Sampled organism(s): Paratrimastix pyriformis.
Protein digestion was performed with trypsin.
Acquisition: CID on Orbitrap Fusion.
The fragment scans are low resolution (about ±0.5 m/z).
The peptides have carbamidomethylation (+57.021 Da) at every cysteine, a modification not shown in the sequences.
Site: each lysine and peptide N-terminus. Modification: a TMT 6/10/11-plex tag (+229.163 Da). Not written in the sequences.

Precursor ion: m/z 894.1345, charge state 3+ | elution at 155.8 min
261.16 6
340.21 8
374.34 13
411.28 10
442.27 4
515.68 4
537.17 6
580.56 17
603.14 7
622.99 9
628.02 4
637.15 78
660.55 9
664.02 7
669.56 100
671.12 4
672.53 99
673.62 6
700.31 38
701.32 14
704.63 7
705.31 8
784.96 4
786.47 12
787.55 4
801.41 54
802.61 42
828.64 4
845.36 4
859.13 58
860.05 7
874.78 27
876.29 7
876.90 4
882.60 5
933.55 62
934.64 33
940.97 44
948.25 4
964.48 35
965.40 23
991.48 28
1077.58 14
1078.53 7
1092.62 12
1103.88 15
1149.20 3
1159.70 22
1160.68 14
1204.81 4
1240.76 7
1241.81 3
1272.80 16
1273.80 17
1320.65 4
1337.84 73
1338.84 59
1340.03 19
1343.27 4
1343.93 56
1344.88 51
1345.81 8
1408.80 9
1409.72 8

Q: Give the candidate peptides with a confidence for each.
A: LVTENFPEIAPYIYTPHVGQY
Estimated confidence: secure
Other contenders: n/a

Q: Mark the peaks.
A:
ion	m/z
b2	442.27
b8^2	580.56
b9^2	637.15
y11-H2O^2	660.55
y11^2	669.56
b4 or b10^2	672.53
y6	700.31
y6 iso1	701.32
y12^2	705.31
b5	786.47
b5 iso1	787.55
y7	801.41
b13^2	859.13
y15^2	874.78
b6	933.55
b6 iso1	934.64
b14^2	940.97
y16^2	948.25
y8	964.48
y8 iso1	965.40
b15^2	991.48
y9	1077.58
y9 iso1	1078.53
b8	1159.70
b8 iso1	1160.68
y10	1240.76
y10 iso1	1241.81
b9	1272.80
y11	1337.84
y11 iso1	1338.84
b10	1343.93
b10 iso1	1344.88
y12	1408.80
y12 iso1	1409.72

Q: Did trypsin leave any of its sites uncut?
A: Missed sites: 0.